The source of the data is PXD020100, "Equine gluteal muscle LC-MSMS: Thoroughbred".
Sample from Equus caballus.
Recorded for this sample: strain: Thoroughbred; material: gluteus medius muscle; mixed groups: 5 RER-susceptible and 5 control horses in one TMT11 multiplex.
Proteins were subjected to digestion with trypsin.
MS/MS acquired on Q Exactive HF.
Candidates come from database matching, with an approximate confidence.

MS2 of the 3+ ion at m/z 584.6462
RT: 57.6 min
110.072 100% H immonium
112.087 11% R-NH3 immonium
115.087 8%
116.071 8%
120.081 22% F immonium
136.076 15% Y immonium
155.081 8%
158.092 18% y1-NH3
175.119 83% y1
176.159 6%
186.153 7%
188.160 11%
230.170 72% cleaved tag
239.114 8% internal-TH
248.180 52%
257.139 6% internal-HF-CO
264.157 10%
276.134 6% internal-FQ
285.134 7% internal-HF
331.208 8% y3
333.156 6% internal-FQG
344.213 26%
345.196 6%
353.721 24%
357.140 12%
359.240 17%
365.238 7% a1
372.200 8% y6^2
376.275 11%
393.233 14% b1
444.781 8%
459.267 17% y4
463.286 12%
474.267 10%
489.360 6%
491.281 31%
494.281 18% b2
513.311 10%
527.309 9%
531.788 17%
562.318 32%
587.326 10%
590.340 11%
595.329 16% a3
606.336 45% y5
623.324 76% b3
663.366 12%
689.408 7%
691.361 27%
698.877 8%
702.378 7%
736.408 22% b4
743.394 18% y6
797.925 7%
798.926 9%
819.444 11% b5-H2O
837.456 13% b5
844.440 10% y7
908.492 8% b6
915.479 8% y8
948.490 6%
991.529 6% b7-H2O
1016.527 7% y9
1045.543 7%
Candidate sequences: {"[TMT6plex]-YTEITATHFQGVR": "99%"}
Modifications: a TMT 6/10/11-plex tag on the N-terminus; Theoretical neutral mass: 1750.9205 Da; Mass error: -2.1 ppm; Intensity explained: 60%; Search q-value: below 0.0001; Protein: Glycogen debranching enzyme (AGL, A8BQB4); Residues: 513-525; Order taken from the database: G11-V12